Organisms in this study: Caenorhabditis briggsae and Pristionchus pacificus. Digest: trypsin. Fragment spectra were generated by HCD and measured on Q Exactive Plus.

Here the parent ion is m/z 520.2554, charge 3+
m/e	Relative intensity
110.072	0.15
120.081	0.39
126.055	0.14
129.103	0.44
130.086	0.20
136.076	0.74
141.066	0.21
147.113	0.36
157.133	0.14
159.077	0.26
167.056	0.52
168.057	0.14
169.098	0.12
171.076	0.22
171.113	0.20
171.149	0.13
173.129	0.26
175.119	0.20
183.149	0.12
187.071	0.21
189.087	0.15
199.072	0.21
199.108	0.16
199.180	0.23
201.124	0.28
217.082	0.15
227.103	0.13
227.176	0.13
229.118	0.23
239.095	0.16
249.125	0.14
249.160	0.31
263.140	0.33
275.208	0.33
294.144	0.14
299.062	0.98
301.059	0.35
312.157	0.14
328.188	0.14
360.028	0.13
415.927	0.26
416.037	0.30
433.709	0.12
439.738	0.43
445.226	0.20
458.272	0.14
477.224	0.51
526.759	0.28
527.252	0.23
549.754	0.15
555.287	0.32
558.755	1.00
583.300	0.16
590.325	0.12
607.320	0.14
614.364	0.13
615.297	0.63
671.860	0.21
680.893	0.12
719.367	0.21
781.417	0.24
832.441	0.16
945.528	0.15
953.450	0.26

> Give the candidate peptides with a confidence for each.
ESLLYSM(+15.99)EWEKK
Match probability: 99%

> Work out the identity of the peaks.
147.113 y1, 275.208 y2, 590.325 y4, 719.367 y5, 433.709 y6 2+, 953.450 y7, 477.224 y7 2+, 558.755 y8 2+, 615.297 y9 2+, 217.082 b2, 129.103 y1-H2O, 130.086 y1-NH3, 445.226 y7-CH4SO 2+, 526.759 y8-CH4SO 2+, 549.754 y8-H2O 2+, 583.300 y9-CH4SO 2+, 199.072 b2-H2O, 312.157 b3-H2O, 189.087 a2, 136.076 immonium Y

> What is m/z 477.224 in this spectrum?
The ion y7 2+ gives the peak at m/z 477.224; it corresponds to the last 7 residues (SMEWEKK), charge 2+.